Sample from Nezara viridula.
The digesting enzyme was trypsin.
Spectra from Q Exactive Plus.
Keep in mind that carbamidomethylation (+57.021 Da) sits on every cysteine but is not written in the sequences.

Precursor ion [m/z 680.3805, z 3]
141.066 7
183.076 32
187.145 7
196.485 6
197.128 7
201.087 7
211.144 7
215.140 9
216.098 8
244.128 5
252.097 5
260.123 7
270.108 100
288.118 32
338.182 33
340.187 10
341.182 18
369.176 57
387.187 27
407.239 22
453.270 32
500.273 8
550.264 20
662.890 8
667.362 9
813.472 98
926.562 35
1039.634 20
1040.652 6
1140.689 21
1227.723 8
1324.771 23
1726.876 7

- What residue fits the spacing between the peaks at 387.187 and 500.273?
  The spacing of 113.086 matches leucine or isoleucine (L/I), whose residue mass is 113.084.

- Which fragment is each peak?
  813.472 y7
407.239 y7++
926.562 y8
1039.634 y9
1140.689 y10
1227.723 y11
1324.771 y12
662.890 y12++
201.087 b2
288.118 b3
387.187 b4
500.273 b5
244.128 y2-H2O
183.076 b2-H2O
270.108 b3-H2O
369.176 b4-H2O
260.123 a3
187.145 int. IT-CO
197.128 int. IT-H2O
211.144 int. LP
215.140 int. IT
216.098 int. TN
340.187 int. PLE
453.270 int. LPLE
667.362 int. PLELVD

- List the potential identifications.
  [+42.0106]-SASVITNPSTILPLELVDK
P(correct): 0.99